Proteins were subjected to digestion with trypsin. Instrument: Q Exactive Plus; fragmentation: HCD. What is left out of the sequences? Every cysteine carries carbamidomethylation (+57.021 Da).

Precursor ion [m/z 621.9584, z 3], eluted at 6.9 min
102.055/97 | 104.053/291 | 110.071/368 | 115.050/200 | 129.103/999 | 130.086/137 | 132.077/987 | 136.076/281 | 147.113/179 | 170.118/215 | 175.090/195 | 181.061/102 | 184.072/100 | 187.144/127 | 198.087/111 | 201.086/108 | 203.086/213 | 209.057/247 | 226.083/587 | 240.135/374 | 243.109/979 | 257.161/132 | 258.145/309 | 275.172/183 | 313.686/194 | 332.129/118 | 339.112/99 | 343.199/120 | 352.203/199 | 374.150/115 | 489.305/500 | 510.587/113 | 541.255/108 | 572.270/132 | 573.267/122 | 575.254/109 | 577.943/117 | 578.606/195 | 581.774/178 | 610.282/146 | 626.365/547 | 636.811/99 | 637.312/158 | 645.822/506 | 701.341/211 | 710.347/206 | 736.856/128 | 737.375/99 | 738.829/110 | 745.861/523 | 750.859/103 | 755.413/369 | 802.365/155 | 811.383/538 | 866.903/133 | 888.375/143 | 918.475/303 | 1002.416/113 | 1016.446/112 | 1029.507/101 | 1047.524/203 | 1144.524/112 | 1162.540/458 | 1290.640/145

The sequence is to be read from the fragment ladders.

The neutral mass calculated from the precursor m/z 621.9584 and charge 3+ is 1862.853 Da.

The y series goes from the C-terminus, and its starting value is water plus a proton (19.018):
y1 147.113: +128.095 = K
y2 275.172: +128.059 = Q
y(n) 489.305: +214.133 = perhaps L/I + T (order unknown)
y(n) 626.365: +137.060 = H
y(n) 755.413: +129.048 = E
y(n) 918.475: +163.062 = Y
y(n) 1047.524: +129.049 = E
y(n) 1162.540: +115.016 = D
y(n) 1290.640: +128.100 = K
Going from the last y ion to the whole peptide (MH+): 573.22 = an open gap

Start at 1.007 (a proton) and follow the b series from the N-terminus:
b2 243.109: +242.102 = perhaps N + Q (order unknown)
b3 374.150: +131.041 = M

The complement of y 1290.640 lies 200.08 from b 374.150: perhaps A + E (order unknown)

The steps fix [gap 242.102]M[gap 200.08]KDEYEH[gap 214.133]QK, where a mass stands for residues that they leave open.

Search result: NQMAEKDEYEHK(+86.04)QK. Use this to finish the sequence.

Gap 242.102 -> NQ (242.102)
Gap 200.08 -> AE (200.080)
Gap 214.133 -> K(+86.04) (214.132)
Total: 1862.847 Da calculated, 1862.853 Da from the precursor.

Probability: 90%
Explained peaks:
147.113  y1
275.172  y2
489.305  y3
626.365  y4
313.686  y4++
755.413  y5
918.475  y6
1047.524  y7
1162.540  y8
581.774  y8++
1290.640  y9
645.822  y9++
710.347  y10++
745.861  y11++
811.383  y12++
541.255  y12+++
243.109  b2
374.150  b3
129.103  y1-H2O
130.086  y1-NH3
257.161  y2-H2O
258.145  y2-NH3
1029.507  y7-H2O
1144.524  y8-H2O
573.267  y8-NH3++
636.811  y9-H2O++
637.312  y9-NH3++
701.341  y10-H2O++
736.856  y11-H2O++
866.903  y13-NH3++
226.083  b2-NH3
175.090  internal MA-CO
201.086  internal AE
203.086  internal MA
332.129  internal MAE
343.199  internal K(+86.04)Q
102.055  immonium E
104.053  immonium M
110.071  immonium H
136.076  immonium Y